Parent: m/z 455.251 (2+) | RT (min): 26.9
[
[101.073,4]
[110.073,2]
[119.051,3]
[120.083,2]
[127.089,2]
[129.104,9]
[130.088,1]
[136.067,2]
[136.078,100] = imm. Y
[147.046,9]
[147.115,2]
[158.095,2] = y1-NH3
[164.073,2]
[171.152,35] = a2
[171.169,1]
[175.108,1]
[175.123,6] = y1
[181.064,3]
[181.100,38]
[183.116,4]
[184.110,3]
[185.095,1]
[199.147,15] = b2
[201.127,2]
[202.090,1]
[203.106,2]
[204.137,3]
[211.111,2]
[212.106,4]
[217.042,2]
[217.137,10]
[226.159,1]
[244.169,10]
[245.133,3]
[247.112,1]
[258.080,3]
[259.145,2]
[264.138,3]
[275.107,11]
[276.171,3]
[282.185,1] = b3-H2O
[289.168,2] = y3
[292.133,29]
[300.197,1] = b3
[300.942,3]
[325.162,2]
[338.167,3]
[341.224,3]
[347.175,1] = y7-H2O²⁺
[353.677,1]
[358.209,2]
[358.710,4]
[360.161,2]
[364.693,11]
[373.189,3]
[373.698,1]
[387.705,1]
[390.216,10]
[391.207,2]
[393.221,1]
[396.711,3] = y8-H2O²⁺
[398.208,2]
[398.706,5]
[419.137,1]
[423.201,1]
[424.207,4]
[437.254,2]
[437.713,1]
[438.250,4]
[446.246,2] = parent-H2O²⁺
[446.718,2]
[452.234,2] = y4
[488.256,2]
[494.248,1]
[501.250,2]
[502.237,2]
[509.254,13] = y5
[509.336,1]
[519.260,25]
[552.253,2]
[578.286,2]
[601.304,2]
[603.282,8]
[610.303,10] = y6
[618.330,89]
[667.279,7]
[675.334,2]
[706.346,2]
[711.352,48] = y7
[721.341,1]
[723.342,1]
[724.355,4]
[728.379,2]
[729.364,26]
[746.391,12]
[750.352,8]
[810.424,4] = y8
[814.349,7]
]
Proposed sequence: VVTTGYGGR
Assignment confidence: secure
Calculated monoisotopic mass: 908.4716 Da
Organism: Brochothrix thermosphacta
Measured neutral mass: 908.487 Da

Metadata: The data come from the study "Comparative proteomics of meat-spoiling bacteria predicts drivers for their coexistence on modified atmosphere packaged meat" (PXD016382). The digest was prepared with trypsin. Instrument: Q Exactive HF-X, HCD.